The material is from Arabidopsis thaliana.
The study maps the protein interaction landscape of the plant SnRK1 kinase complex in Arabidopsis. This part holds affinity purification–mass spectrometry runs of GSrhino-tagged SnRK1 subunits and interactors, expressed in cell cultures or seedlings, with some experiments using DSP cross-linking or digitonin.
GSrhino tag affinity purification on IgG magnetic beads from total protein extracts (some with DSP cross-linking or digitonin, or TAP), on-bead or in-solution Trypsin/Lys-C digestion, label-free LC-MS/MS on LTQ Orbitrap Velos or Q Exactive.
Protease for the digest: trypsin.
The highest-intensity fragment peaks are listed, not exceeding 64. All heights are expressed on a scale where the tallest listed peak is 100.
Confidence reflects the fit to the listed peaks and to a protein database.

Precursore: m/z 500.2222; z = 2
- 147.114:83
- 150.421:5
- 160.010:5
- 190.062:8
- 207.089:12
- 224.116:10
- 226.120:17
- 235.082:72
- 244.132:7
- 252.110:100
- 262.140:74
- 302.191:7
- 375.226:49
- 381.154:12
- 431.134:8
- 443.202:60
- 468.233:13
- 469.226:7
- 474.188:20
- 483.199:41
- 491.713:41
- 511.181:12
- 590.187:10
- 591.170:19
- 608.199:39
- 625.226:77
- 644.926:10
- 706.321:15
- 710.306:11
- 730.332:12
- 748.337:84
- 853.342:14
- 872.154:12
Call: NHEEDIDK
Certainty: high
Modified residues: none; Molecular formula: C40H62N12O18; Calculated mass: 998.4305 Da; Mass error: -0.7 ppm; Intensity explained: 77%; Order not shown by the fragments: E4-D5
Fragment matches:
252.110,b2
748.337,y6
147.114,y1
625.226,b5
262.140,y2
235.082,b2-NH3
443.202,y7++
375.226,y3
491.713,parent-NH3++
608.199,b5-NH3
853.342,b7
511.181,int(HEED)
381.154,b3
730.332,y6-H2O
224.116,a2
244.132,y2-H2O